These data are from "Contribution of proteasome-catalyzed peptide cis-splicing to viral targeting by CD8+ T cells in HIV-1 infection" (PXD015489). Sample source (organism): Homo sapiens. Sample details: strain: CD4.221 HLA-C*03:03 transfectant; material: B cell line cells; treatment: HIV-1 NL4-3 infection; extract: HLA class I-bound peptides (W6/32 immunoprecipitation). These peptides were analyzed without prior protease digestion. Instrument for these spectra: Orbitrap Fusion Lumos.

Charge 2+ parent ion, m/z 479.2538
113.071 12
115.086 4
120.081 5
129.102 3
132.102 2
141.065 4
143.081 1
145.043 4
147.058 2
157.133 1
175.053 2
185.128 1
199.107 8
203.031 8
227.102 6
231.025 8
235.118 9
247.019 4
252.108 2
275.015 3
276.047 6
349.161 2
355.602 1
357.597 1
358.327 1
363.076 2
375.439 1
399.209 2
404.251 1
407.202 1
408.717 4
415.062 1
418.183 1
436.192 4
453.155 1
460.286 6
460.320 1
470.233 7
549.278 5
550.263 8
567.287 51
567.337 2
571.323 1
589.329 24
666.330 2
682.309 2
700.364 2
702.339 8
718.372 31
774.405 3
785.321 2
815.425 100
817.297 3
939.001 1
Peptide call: AAPEETRAL (0.99)
PTMs: none
Bonds covered: 5 of 8
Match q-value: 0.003
Protein's organism: Homo sapiens
Order not fixed by the main ion series: T6-A8
Peaks accounted for: y7 at 815.425 | y6 at 718.372 | y5 at 589.329 | internal PE-CO at 199.107 | y4 at 460.286 | internal PE at 227.102 | a2 at 115.086 | y7-H2O++ at 399.209 | y6-H2O at 700.364 | y1 at 132.102 | y5-H2O at 571.323 | b2 at 143.081 | y2-H2O at 185.128